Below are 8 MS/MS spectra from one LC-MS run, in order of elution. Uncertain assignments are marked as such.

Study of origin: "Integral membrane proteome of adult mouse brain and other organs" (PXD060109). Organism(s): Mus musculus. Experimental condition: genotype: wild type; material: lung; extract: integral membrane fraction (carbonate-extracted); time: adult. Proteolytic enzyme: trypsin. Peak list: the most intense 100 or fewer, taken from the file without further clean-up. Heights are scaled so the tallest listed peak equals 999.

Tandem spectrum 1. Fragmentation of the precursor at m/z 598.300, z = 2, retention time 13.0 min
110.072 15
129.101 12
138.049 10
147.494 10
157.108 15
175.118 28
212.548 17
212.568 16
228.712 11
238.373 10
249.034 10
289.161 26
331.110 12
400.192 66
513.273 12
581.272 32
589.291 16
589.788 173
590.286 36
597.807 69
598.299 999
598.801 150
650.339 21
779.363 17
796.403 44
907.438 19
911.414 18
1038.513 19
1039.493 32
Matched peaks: 175.118 y1, 289.161 y2, 796.403 y6, 1039.493 y8, 400.192 b3, 513.273 b4, 650.339 b5, 907.438 b7, 157.108 y1-H2O, 589.291 parent-H2O^2+, 589.788 parent-NH3^2+, 598.299 parent^2+, 110.072 imm(H), 590.286 parent-NH3^2+ isotope, 598.801 parent^2+ isotope
Likeliest peptide: RQDLHQQ[Deamidated]NR, likely / RQDLHQ[Deamidated]QNR, unlikely

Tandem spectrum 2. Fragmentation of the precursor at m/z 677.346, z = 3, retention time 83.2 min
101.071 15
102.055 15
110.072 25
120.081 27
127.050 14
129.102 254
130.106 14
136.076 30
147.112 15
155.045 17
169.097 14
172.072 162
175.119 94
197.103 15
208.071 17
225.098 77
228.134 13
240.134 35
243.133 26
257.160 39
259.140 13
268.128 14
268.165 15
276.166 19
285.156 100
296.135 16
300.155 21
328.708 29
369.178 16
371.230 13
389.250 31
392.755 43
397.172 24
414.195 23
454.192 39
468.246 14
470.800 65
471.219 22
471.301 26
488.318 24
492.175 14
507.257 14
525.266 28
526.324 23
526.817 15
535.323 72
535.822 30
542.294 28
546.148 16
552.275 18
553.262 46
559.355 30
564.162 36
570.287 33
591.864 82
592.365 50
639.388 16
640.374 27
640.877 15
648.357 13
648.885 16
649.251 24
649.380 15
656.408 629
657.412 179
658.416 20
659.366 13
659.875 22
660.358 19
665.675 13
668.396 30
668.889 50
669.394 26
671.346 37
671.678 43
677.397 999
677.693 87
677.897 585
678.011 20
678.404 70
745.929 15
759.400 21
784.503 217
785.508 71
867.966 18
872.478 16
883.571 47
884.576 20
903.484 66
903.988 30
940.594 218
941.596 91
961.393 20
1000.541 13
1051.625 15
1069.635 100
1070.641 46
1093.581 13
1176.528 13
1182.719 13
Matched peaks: 175.119 y1, 276.166 y2, 389.250 y3, 488.318 y4, 559.355 y5, 656.408 y6, 328.708 y6^2+, 784.503 y7, 392.755 y7^2+, 883.571 y8, 940.594 y9, 470.800 y9^2+, 1069.635 y10, 535.323 y10^2+, 1182.719 y11, 591.864 y11^2+, 648.885 y12^2+, 225.098 b2, 296.135 b3, 564.162 b5, 961.393 b9, 259.140 y2-NH3, 639.388 y6-NH3, 1051.625 y10-H2O, 640.374 y12-NH3^2+, 668.396 y13-H2O^2+, 546.148 b5-H2O, 197.103 a2, 671.346 parent-H2O^3+, 169.097 PA internal, 172.072 GN internal, 228.134 NL internal, 243.133 LE internal, 268.165 PAV internal, 285.156 LGN internal, 300.155 LEG internal, 414.195 GNLE internal, 102.055 imm(E), 110.072 imm(H), 471.301 y9^2+ isotope, 535.822 y10^2+ isotope, 592.365 y11^2+ isotope, 640.877 y12-NH3^2+ isotope, 657.412 y6 isotope, 658.416 y6 2nd isotope, 671.678 parent-H2O^3+ isotope, 785.508 y7 isotope, 884.576 y8 isotope, 941.596 y9 isotope, 1070.641 y10 isotope
Likeliest peptide: SHAEDLGNLEGVKPAVLTR with an aluminium ion in place of three protons (+23.958 Da) (unlocalised), probable

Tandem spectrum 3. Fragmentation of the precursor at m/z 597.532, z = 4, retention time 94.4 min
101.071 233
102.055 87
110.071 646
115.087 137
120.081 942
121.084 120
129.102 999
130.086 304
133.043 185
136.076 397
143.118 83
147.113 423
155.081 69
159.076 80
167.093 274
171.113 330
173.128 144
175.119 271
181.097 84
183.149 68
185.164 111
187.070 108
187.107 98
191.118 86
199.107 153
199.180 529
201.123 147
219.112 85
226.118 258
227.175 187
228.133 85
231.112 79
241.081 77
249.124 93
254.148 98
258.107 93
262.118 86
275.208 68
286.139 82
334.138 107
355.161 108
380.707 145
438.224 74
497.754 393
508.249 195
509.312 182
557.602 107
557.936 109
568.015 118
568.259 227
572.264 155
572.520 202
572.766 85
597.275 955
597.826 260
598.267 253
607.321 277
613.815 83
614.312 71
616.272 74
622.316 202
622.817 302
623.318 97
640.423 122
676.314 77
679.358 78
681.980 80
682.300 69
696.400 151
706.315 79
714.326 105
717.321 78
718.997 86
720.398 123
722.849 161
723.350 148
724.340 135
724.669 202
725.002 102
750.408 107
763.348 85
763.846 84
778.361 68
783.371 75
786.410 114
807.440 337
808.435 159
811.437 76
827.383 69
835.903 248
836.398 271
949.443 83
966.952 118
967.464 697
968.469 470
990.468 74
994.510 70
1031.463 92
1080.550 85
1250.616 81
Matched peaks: 147.113 y1, 275.208 y2, 509.312 y4, 380.707 y6^2+, 438.224 y7^2+, 990.468 y8, 1250.616 y10, 722.849 y11^2+, 835.903 y13^2+, 557.602 y13^3+, 199.107 b2, 717.321 b6, 129.102 y1-H2O, 130.086 y1-NH3, 714.326 y11-NH3^2+, 778.361 y12-H2O^2+, 827.383 y13-NH3^2+, 181.097 b2-H2O, 171.113 a2, 355.161 PQE internal, 616.272 PQEFN internal, 101.071 imm(Q), 102.055 imm(E), 110.071 imm(H), 120.081 imm(F), 121.084 imm(F) isotope, 557.936 y13^3+ isotope, 723.350 y11^2+ isotope, 836.398 y13^2+ isotope
Likeliest peptide: TPQEFNPEH[Carbamidomethyl]FLDDNHSFKK, probable
Modifications: carbamidomethylation on H9

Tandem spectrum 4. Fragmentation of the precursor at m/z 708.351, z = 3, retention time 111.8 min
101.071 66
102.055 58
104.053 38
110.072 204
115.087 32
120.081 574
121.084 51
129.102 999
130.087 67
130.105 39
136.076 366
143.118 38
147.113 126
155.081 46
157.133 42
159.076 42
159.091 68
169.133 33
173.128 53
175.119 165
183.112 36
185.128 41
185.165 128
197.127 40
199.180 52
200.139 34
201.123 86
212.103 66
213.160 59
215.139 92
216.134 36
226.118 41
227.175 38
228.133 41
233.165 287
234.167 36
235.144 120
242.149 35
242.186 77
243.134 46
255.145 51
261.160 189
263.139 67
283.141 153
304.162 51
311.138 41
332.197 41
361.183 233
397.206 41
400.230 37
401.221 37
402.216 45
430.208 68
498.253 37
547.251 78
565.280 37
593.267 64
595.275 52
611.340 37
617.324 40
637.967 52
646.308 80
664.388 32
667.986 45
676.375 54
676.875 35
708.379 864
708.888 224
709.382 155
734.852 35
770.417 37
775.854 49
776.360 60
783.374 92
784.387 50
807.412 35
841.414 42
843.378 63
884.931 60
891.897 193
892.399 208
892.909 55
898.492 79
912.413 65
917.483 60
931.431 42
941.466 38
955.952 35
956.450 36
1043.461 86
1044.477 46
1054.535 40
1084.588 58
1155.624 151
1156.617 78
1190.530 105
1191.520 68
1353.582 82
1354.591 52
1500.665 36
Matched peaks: 175.119 y1, 361.183 y2, 547.251 y4, 646.308 y5, 783.374 y6, 912.413 y7, 1043.461 y8, 1190.530 y9, 1353.582 y10, 1500.665 y11, 843.378 y14^2+, 891.897 y15^2+, 955.952 y16^2+, 213.160 b2, 185.165 a2, 212.103 PGG internal, 283.141 PGGA internal, 430.208 PGGAF internal, 102.055 imm(E), 104.053 imm(M), 110.072 imm(H), 120.081 imm(F), 136.076 imm(Y), 121.084 imm(F) isotope, 892.399 y15^2+ isotope, 892.909 y15^2+ 2nd isotope, 956.450 y16^2+ isotope, 1354.591 y10 isotope
Likeliest peptide: VLKPGGAFYFMEHVADE[Carbamidomethyl]R, possible / VLKPGGAFYFMEHVAD[Carbamidomethyl]ER, unlikely

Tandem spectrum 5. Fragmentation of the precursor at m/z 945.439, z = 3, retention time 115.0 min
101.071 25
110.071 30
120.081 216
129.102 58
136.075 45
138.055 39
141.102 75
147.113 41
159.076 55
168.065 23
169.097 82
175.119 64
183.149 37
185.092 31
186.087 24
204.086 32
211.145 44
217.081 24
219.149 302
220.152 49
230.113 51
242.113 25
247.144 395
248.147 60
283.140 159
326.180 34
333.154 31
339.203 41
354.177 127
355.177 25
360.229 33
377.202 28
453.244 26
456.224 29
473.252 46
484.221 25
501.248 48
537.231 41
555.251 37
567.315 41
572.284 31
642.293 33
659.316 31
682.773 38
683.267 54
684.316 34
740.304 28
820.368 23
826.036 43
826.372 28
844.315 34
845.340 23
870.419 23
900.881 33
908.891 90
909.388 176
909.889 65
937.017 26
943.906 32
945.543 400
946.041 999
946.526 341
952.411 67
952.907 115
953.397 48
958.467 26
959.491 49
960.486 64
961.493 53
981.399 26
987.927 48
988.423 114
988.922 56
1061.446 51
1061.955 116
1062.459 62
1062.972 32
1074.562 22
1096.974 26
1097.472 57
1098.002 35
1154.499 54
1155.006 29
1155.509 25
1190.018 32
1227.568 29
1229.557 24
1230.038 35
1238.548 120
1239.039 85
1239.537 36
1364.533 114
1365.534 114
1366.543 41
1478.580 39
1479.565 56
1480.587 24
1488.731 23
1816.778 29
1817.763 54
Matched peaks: 147.113 y1, 377.202 y3, 537.231 y4, 981.399 y7, 1364.533 y10, 682.773 y10^2+, 1478.580 y11, 1816.778 y14, 908.891 y14^2+, 952.411 y15^2+, 987.927 y16^2+, 1061.446 y17^2+, 1096.974 y18^2+, 247.144 b2, 360.229 b3, 1229.557 b21^2+, 129.102 y1-H2O, 219.149 a2, 283.140 PAN internal, 333.154 NAF internal, 339.203 PLQ internal, 354.177 PANA internal, 453.244 PLQN internal, 501.248 PANAF internal, 572.284 PANAFA internal, 101.071 imm(Q), 110.071 imm(H), 120.081 imm(F), 220.152 a2 isotope, 248.147 b2 isotope, 355.177 PANA internal isotope, 909.388 y14^2+ isotope, 909.889 y14^2+ 2nd isotope, 952.907 y15^2+ isotope, 1061.955 y17^2+ isotope, 1062.459 y17^2+ 2nd isotope, 1097.472 y18^2+ isotope, 1365.534 y10 isotope, 1366.543 y10 2nd isotope
Likeliest peptide: FVLPANAFASPLQNPD[Carbamidomethyl]NHC[Carbamidomethyl]FC[Carbamidomethyl]TEK, possible / FVLPANAFASPLQNPDNH[Carbamidomethyl]C[Carbamidomethyl]FC[Carbamidomethyl]TEK, unlikely

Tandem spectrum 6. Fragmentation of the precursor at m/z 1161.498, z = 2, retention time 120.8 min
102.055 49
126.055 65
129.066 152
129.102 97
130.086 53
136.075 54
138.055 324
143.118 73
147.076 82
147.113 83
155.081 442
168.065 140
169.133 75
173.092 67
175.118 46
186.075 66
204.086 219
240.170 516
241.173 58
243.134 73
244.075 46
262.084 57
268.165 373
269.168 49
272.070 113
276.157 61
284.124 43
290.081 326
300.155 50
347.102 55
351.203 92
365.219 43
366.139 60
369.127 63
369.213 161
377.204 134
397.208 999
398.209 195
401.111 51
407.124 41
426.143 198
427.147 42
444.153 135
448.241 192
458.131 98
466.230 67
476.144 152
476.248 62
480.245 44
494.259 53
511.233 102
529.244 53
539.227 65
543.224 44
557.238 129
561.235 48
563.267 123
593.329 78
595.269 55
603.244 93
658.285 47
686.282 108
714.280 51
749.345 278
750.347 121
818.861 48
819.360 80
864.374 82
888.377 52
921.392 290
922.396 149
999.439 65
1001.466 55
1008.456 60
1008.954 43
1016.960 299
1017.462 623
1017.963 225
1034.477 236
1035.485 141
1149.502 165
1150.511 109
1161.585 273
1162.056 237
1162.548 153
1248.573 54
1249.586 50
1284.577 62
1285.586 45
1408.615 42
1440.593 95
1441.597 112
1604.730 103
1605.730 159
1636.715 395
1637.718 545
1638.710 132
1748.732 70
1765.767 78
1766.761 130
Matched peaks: no ion series assigned
Likeliest peptide: unassigned

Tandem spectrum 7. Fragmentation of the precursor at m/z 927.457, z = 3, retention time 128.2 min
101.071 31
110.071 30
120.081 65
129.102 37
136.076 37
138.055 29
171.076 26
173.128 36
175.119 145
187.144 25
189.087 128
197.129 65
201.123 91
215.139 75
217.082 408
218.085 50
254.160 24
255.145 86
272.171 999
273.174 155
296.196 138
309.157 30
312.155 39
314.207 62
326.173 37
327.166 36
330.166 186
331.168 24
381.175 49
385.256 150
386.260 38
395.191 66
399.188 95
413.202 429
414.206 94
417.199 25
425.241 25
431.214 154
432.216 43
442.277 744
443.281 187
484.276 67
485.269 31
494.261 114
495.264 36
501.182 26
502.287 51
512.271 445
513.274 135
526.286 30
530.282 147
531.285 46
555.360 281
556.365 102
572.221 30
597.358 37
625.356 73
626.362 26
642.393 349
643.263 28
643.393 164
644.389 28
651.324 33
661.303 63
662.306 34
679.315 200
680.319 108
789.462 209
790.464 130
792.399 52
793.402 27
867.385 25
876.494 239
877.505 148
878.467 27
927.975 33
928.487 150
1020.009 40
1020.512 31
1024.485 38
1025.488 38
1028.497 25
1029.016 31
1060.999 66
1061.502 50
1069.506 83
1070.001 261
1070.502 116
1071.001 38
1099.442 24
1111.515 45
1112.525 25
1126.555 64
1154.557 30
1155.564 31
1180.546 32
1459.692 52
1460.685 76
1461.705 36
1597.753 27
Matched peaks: 175.119 y1, 272.171 y2, 385.256 y3, 442.277 y4, 555.360 y5, 642.393 y6, 789.462 y7, 876.494 y8, 1459.692 y13, 1069.506 y20^2+, 217.082 b2, 330.166 b3, 431.214 b4, 530.282 b5, 254.160 y2-H2O, 255.145 y2-NH3, 312.155 b3-H2O, 413.202 b4-H2O, 512.271 b5-H2O, 625.356 b6-H2O, 189.087 a2, 502.287 a5, 173.128 TV-CO internal, 187.144 LT-CO internal, 197.129 LT-H2O internal, 201.123 TV internal, 215.139 LT internal, 296.196 LTV-H2O internal, 309.157 PTQ-H2O internal, 314.207 LTV internal, 327.166 PTQ internal, 101.071 imm(Q), 110.071 imm(H), 120.081 imm(F), 218.085 b2 isotope, 273.174 y2 isotope, 331.168 b3 isotope, 386.260 y3 isotope, 414.206 b4-H2O isotope, 432.216 b4 isotope, 443.281 y4 isotope, 513.274 b5-H2O isotope, 531.285 b5 isotope, 556.365 y5 isotope, 626.362 b6-H2O isotope, 643.393 y6 isotope, 790.464 y7 isotope, 877.505 y8 isotope, 1460.685 y13 isotope
Likeliest peptide: SELTVIPTQGGTHPTFSC[Trioxidation]SFSLGLPR, probable
Modifications: trioxidation on C18

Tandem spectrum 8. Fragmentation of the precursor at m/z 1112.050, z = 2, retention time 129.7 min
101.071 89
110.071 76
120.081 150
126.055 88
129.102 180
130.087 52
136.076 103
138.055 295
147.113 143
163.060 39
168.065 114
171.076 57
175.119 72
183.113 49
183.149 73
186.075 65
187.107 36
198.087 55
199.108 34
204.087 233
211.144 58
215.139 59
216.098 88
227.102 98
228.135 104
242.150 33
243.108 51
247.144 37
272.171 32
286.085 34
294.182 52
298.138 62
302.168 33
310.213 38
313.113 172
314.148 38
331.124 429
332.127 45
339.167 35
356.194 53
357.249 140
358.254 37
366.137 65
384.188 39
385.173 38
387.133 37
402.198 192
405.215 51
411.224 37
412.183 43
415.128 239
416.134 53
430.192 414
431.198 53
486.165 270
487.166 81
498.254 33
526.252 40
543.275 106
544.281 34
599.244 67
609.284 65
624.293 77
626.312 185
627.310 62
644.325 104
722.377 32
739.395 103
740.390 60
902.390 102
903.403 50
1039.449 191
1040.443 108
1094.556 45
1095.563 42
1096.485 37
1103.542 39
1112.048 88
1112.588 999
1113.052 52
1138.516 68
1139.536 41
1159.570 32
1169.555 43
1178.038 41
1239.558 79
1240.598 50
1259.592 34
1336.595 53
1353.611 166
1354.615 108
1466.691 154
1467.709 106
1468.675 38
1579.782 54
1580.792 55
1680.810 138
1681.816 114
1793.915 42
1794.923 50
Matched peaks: 147.113 y1, 294.182 y2, 624.293 y5, 902.390 y7, 1039.449 y8, 1138.516 y9, 1239.558 y10, 1353.611 y11, 1466.691 y12, 1579.782 y13, 1680.810 y14, 1793.915 y15, 216.098 b2, 331.124 b3, 430.192 b4, 543.275 b5, 644.325 b6, 129.102 y1-H2O, 130.087 y1-NH3, 405.215 y3-NH3, 1336.595 y11-NH3, 198.087 b2-H2O, 313.113 b3-H2O, 412.183 b4-H2O, 626.312 b6-H2O, 739.395 b7-H2O, 402.198 a4, 1103.542 parent-NH3^2+, 1112.048 parent^2+, 215.139 IT internal, 228.135 LN internal, 101.071 imm(Q), 110.071 imm(H), 120.081 imm(F), 136.076 imm(Y), 332.127 b3 isotope, 431.198 b4 isotope, 544.281 b5 isotope, 627.310 b6-H2O isotope, 1040.443 y8 isotope, 1354.615 y11 isotope, 1580.792 y13 isotope, 1681.816 y14 isotope, 1794.923 y15 isotope
Likeliest peptide: [Carbamidomethyl]-GTDVITLLNTVHYDSDQFK, likely